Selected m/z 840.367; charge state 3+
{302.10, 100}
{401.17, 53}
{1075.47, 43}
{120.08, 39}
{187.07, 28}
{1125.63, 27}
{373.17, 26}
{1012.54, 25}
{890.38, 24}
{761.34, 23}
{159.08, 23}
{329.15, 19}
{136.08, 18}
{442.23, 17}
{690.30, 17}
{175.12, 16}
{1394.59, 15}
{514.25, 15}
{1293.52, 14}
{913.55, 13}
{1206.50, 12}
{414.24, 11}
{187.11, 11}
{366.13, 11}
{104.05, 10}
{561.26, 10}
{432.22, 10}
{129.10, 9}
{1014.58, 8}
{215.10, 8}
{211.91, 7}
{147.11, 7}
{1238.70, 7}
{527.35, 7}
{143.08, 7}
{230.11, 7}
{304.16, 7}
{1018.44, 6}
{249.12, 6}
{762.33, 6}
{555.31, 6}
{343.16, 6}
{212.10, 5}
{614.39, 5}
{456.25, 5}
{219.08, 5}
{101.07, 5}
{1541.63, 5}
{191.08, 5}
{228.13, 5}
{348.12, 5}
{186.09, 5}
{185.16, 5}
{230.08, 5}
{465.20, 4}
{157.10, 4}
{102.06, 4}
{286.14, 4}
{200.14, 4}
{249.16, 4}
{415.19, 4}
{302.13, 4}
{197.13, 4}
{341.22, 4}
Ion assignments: 175.12 -> y1 | 304.16 -> y2 | 432.22 -> y3 | 561.26 -> y4 | 690.30 -> y5 | 761.34 -> y6 | 890.38 -> y7 | 1018.44 -> y8 | 1075.47 -> y9 | 1206.50 -> y10 | 1394.59 -> y12 | 187.07 -> b2 | 302.10 -> b3 | 401.17 -> b4 | 514.25 -> b5 | 762.33 -> y13-H2O²⁺ | 159.08 -> a2 | 373.17 -> a4 | 186.09 -> internal GQ | 187.11 -> internal DV-CO | 191.08 -> internal SM-CO | 215.10 -> internal DV | 219.08 -> internal SM | 249.12 -> internal FT | 286.14 -> internal ADV | 302.13 -> internal SDV | 329.15 -> internal QEA | 348.12 -> internal YSD-H2O | 366.13 -> internal YSD | 465.20 -> internal YSDV | 101.07 -> immonium Q | 102.06 -> immonium E | 104.05 -> immonium M | 120.08 -> immonium F | 136.08 -> immonium Y
Peptide: DADVIYSDVFTSMGQEAEEQER
Est. probability: 99%
Elemental formula: C105H159N27O43S
Monoisotopic mass: 2518.0806 Da
Share of listed intensity explained: 71%
Protein: Ornithine carbamoyltransferase (argF, P18186)
Taxon: Bacillus subtilis
Stretches of unproven order: D1-A2, Y6-F10, T11-S12

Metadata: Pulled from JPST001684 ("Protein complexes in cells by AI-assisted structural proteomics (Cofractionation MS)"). The sample under study is from Bacillus subtilis subsp. subtilis str. 168. The sample: strain: 168. Enzyme: trypsin. Mass spectrometer: Q Exactive.